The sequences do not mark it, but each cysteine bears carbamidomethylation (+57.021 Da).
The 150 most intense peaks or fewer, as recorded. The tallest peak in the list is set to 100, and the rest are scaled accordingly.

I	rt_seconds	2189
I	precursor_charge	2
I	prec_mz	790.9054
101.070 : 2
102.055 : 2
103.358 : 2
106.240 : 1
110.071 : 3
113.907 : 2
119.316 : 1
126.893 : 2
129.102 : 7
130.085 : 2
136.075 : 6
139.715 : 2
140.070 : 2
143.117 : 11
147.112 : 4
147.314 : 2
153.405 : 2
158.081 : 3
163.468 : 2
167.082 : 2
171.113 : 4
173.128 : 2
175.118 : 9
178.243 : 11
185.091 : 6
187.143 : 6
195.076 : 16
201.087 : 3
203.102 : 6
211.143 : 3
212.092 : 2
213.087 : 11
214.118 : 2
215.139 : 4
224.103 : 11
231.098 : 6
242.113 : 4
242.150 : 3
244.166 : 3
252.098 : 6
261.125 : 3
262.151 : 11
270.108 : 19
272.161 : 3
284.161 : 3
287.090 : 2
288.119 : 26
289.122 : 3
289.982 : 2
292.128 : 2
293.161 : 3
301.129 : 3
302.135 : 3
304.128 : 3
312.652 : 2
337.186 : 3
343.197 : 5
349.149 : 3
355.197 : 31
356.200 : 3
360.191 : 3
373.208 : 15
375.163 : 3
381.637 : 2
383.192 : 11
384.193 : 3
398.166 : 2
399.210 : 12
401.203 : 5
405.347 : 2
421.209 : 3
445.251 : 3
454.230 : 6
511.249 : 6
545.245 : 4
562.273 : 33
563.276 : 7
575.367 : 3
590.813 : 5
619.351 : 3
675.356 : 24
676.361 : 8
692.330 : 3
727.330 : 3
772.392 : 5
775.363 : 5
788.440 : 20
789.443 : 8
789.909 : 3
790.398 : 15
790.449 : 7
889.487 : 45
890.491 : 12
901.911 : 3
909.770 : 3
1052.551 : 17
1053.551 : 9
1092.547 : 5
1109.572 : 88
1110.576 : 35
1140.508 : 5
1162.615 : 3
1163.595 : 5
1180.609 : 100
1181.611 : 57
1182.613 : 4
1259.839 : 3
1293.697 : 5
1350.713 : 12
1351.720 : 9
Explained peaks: 175.12 [y1 +R], 262.15 [y2 +S], 399.21 [y3 +H], 562.27 [y4 +Y], 675.36 [y5 +I], 788.44 [y6 +L], 889.49 [y7 +T], 445.25 [y7(2+)], 1052.55 [y8 +Y], 1109.57 [y9 +G], 1180.61 [y10 +A], 590.81 [y10(2+)], 1293.70 [y11 +I], 1350.71 [y12 +G], 231.10 [b2 +ET], 288.12 [b3 +G], 401.20 [b4 +I], 692.33 [b7 +AGY], 545.25 [y4-NH3], 1092.55 [y9-NH3], 213.09 [b2-H2O], 270.11 [b3-H2O], 383.19 [b4-H2O], 454.23 [b5-H2O], 511.25 [b6-H2O], 775.36 [b8-H2O], 102.06 [a1], 203.10 [a2], 373.21 [a4], 143.12 [int. GI-CO], 171.11 [int. GI], 187.14 [int. TL-CO], 215.14 [int. TL], 242.15 [int. GIA], 272.16 [int. TGI], 292.13 [int. AGY], 301.13 [int. YH], 343.20 [int. TGIA], 110.07 [immonium H], 136.08 [immonium Y], 289.12 [b3 M+1], 384.19 [b4-H2O M+1], 563.28 [y4 M+1], 676.36 [y5 M+1], 789.44 [y6 M+1], 790.45 [y6 M+2], 890.49 [y7 M+1], 1053.55 [y8 M+1], 1110.58 [y9 M+1], 1181.61 [y10 M+1], 1182.61 [y10 M+2], 1351.72 [y12 M+1]
Likeliest peptide: ETGIAGYTLIYHSR, high, 99%
Formula: C71H109N19O22
Calculated mass: 1579.7995 Da
Intensity explained: 75%
Bonds covered: 12 of 13
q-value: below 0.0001
Measured neutral mass: 1579.796 Da
Order not shown by the fragments: E1-T2

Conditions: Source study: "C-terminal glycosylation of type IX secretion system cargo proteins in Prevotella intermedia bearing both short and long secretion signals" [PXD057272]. The sample was taken from Prevotella intermedia ATCC 25611 = DSM 20706. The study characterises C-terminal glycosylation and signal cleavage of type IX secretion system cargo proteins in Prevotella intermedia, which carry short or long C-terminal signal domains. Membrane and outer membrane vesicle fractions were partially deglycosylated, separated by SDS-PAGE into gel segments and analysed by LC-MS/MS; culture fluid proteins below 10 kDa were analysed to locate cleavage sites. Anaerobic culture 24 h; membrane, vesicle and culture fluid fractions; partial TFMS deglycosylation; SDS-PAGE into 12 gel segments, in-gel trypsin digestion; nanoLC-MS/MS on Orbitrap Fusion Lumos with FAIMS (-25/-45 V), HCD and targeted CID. Sample conditions: strain: ATCC 25611; medium: brain-heart infusion and tryptic soy broth with hemin, vitamin K and cysteine; time: 24 h growth. Enzymatic digestion was performed using trypsin. Recorded on Orbitrap Fusion Lumos.